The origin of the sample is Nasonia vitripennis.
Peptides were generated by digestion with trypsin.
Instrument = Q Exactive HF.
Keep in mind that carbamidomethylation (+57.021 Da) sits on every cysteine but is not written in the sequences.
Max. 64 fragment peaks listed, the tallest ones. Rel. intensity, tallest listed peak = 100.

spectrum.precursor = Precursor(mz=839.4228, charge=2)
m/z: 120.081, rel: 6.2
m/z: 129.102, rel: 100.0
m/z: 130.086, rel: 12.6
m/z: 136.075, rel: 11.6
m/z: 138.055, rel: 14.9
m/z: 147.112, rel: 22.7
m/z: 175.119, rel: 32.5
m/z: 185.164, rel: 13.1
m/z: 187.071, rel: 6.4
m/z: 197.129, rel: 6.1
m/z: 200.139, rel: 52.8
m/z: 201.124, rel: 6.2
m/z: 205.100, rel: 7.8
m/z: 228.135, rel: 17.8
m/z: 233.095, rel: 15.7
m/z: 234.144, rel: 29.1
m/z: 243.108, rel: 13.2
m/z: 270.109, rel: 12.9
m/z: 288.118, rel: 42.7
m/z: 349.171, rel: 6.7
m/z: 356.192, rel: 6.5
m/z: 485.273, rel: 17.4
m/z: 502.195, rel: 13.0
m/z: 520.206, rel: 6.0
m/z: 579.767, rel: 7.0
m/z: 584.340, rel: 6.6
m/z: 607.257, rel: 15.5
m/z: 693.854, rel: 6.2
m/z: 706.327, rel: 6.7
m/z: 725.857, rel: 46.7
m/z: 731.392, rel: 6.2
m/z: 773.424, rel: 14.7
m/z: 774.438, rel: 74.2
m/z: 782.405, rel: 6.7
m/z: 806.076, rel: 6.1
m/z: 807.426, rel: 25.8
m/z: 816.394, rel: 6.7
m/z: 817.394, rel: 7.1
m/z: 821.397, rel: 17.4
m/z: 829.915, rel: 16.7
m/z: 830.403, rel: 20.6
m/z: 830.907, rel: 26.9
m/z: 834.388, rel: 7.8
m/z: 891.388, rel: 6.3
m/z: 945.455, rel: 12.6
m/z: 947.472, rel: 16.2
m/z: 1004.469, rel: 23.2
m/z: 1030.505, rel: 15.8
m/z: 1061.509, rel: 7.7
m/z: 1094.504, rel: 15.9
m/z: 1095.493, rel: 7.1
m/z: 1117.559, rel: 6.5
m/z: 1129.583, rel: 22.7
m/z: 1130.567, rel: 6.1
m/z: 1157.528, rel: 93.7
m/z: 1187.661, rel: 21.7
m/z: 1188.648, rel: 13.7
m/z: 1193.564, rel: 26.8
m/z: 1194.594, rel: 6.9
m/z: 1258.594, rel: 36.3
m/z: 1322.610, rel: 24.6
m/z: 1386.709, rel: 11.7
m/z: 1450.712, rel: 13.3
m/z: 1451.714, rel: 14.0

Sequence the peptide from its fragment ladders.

With a charge of 2+, the precursor at m/z 839.4228 amounts to 1676.831 Da as a neutral molecule.

Starting from water plus a proton (19.018), the y series reads from the C-terminus:
y1 147.112: +128.094 = K
y2 234.144: +87.032 = S
y3 349.171: +115.027 = D
y5 607.257: +258.086 = possibly E + E
y6 706.327: +99.070 = V
y7 834.388: +128.061 = Q
y8 947.472: +113.084 = L/I
y9 1094.504: +147.032 = M(+15.99)
y10 1193.564: +99.060 = V
y11 1322.610: +129.046 = E
y12 1450.712: +128.102 = K
Difference between MH+ and the last y ion: 227.13 = possibly A + R, or L/I + N, or Q + V (order not shown)

Here is the b series, read from the N-terminus and starting from a proton (1.007):
b2 228.135: +227.128 = possibly A + R, or L/I + N, or Q + V (order not shown)
b4 485.273: +257.138 = possibly E + K, or R + T (order not shown)
b5 584.340: +99.067 = V

These singly charged ions give only part of the sequence: [227.128 Da]KEVM(ox)LQV[258.086 Da]DSK. L stands for leucine or isoleucine, which have the same mass.

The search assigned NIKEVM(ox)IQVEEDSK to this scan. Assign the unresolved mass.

NI accounts for the 227.128 gap (calc. 227.127).
EE accounts for the 258.086 gap (calc. 258.085).
Calculated mass 1676.829 Da; observed 1676.831 Da.

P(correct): 99%
Fragment matches: 147.112 = y1, 234.144 = y2, 349.171 = y3, 607.257 = y5, 706.327 = y6, 834.388 = y7, 947.472 = y8, 1094.504 = y9, 1193.564 = y10, 1322.610 = y11, 1450.712 = y12, 725.857 = y12(2+), 782.405 = y13(2+), 228.135 = b2, 485.273 = b4, 584.340 = b5, 129.102 = y1-H2O, 130.086 = y1-NH3, 1030.505 = y9-CH4SO, 1386.709 = y12-CH4SO, 200.139 = a2, 807.426 = parent-CH4SO(2+), 830.907 = parent-NH3(2+), 1451.714 = y12 13C